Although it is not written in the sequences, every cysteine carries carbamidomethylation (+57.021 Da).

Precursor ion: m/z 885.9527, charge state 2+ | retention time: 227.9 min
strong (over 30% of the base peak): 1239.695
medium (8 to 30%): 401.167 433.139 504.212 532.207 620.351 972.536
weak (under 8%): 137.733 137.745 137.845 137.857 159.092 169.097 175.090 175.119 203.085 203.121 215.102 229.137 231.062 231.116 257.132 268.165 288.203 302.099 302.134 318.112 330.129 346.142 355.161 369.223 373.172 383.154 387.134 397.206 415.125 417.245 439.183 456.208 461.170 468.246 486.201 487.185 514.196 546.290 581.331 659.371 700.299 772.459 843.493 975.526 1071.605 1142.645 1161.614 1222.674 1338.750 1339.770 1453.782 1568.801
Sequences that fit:
#1 MADDVPAVEALLEELR (confidence 99%)
Modified residues: none
Molecular formula: C76H127N19O27S
Calculated mass: 1769.8870 Da
Precursor mass error: +2.2 ppm
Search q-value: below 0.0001
Residues whose order the peaks leave open: M1-A2
Annotation: int(PA) at 169.10; a_2 at 175.09; y_1 at 175.12; b_2 at 203.09; int(DV) at 215.10; int(DD) at 231.06; int(VPA) at 268.17; y_2 at 288.20; int(ADD) at 302.10; b_3 at 318.11; int(DDV) at 330.13; int(PAVE) at 397.21; int(ADDV) at 401.17; b_4-H2O at 415.13; y_3 at 417.25; b_4 at 433.14; int(PAVEA) at 468.25; a_5 at 504.21; b_5-H2O at 514.20; b_5 at 532.21; y_4 at 546.29; int(PAVEAL) at 581.33; y_11(2+) at 620.35; y_5 at 659.37; b_7 at 700.30; y_6 at 772.46; y_7 at 843.49; y_8 at 972.54; y_9 at 1071.61; y_10 at 1142.65; y_11-NH3 at 1222.67; y_11 at 1239.70; y_13 at 1453.78

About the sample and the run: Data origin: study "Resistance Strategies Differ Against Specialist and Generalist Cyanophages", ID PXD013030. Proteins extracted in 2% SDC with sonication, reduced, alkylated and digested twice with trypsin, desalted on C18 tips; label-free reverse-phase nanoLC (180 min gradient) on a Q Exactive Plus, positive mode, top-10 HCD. Conditions of this sample: organism: Synechococcus; treatment: cyanophage infection. Proteins were digested with trypsin. Fragmentation method: HCD.